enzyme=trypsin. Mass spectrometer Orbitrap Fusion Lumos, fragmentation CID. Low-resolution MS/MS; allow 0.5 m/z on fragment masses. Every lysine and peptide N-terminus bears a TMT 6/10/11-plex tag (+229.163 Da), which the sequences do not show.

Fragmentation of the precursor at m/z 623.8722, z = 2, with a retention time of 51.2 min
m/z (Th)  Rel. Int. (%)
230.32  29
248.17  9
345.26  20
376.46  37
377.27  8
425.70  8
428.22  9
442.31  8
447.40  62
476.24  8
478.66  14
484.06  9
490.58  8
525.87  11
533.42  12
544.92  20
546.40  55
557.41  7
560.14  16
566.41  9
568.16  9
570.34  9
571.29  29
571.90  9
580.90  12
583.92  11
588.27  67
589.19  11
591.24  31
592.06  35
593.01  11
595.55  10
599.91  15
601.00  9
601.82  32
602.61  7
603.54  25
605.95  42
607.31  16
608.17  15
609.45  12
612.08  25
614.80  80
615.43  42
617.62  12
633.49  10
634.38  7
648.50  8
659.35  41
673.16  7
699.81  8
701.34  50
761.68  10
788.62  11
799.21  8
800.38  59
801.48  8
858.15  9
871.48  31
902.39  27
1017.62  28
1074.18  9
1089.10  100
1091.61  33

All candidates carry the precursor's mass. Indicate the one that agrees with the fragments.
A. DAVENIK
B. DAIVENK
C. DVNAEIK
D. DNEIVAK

D, which is DNEIVAK. Matching b and y ions: 5 for A, 5 for B, 4 for C and 11 for D.

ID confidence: 0.99
Ions assigned: b1 at 345.26, y1 at 376.46, y1 isotope at 377.27, b2-NH3 at 442.31, y2 at 447.40, y3 at 546.40, a3 at 560.14, b3-H2O at 570.34, b3-NH3 at 571.29, b3 at 588.27, b3 isotope at 589.19, prec-H2O²⁺ at 614.80, y4 at 659.35, b4 at 701.34, y5 at 788.62, b5 at 800.38, b5 isotope at 801.48, b6 at 871.48, y6 at 902.39